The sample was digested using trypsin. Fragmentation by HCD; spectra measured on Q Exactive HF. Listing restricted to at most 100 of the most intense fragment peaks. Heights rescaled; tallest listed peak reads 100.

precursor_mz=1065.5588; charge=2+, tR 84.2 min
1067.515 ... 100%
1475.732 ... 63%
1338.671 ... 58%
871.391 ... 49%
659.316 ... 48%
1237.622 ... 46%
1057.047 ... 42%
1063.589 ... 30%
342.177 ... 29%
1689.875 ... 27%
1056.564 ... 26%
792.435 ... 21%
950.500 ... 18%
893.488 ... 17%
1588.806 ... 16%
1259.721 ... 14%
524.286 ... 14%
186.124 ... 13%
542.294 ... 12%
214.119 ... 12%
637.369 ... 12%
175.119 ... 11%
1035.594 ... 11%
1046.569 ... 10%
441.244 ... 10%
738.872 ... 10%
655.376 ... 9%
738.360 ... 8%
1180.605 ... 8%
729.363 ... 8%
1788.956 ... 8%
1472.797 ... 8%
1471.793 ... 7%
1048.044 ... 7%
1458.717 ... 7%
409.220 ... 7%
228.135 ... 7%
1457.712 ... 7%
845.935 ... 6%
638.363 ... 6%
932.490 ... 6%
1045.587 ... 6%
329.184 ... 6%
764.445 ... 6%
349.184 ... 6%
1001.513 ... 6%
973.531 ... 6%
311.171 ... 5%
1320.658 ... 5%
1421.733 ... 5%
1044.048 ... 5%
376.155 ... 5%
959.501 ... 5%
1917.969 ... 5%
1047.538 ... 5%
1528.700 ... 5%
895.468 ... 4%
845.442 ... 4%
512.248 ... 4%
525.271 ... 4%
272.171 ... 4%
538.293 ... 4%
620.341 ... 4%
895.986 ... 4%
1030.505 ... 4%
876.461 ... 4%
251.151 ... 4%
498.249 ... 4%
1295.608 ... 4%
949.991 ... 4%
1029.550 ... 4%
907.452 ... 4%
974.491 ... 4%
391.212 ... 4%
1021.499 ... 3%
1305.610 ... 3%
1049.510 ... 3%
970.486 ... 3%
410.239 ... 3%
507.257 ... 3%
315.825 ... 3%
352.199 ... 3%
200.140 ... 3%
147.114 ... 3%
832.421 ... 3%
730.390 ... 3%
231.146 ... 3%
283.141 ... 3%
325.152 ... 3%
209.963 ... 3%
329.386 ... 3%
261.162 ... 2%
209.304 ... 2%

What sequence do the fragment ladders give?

With a charge of 2+, the precursor at m/z 1065.5588 amounts to 2129.103 Da as a neutral molecule.

From the C-terminus, the y series, with water plus one proton (19.018) as its origin:
y1 175.119: +156.101 = R
y3 349.184: +174.065 = perhaps S + S
y4 512.248: +163.064 = Y
y5 659.316: +147.068 = F
y7 871.391: +212.075 = perhaps D + P (order unknown)
y9 1067.515: +196.124 = perhaps P + V (order unknown)
y10 1180.605: +113.090 = L/I
y11 1237.622: +57.017 = G
y12 1338.671: +101.049 = T
y13 1475.732: +137.061 = H
y14 1588.806: +113.074 = L/I
The gap from the last y ion to the whole peptide (MH+) is 541.30, which corresponds to an unread stretch

Beginning at a proton (1.007), read the b ions from the N-terminus:
b2 214.119: +213.112 = perhaps G + R, or N + V (order unknown)
b3 342.177: +128.058 = Q
b4 441.244: +99.067 = V
b5 542.294: +101.050 = T
b6 655.376: +113.082 = L/I
b7 792.435: +137.059 = H
b8 893.488: +101.053 = T
b9 950.500: +57.012 = G
b10 1063.589: +113.089 = L/I
b12 1259.721: +196.132 = perhaps P + V (order unknown)
b14 1471.793: +212.072 = perhaps D + P (order unknown)

Sequence with mass gaps: (213.112 Da)QVTLHTGL(196.132 Da)(212.072 Da)FY(174.065 Da)R. Mass does not tell L from I, so L stands for either.

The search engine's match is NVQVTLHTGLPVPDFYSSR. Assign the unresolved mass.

NV weighs 213.111, for the gap of 213.112.
PV weighs 196.121, for the gap of 196.132.
PD weighs 212.080, for the gap of 212.072.
SS weighs 174.064, for the gap of 174.065.
Peptide mass: 2129.091 Da (calculated).

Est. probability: 99%
Ion assignments:
175.119 y1
349.184 y3
512.248 y4
659.316 y5
871.391 y7
1067.515 y9
1180.605 y10
1237.622 y11
1338.671 y12
1475.732 y13
738.360 y13++
1588.806 y14
1689.875 y15
845.442 y15++
1788.956 y16
214.119 b2
342.177 b3
441.244 b4
542.294 b5
655.376 b6
792.435 b7
893.488 b8
950.500 b9
1063.589 b10
1259.721 b12
1471.793 b14
1049.510 y9-H2O
1320.658 y12-H2O
1457.712 y13-H2O
1458.717 y13-NH3
729.363 y13-H2O++
949.991 y17-H2O++
325.152 b3-NH3
524.286 b5-H2O
525.271 b5-NH3
637.369 b6-H2O
638.363 b6-NH3
876.461 b8-NH3
932.490 b9-H2O
1045.587 b10-H2O
1046.569 b10-NH3
186.124 a2
764.445 a7
1035.594 a10
1056.564 precursor-H2O++
1057.047 precursor-NH3++
200.140 internal VQ-CO
228.135 internal VQ
251.151 internal LH
311.171 internal QVT-H2O
329.184 internal QVT
352.199 internal TLH
409.220 internal LHTG
1472.797 b14 isotope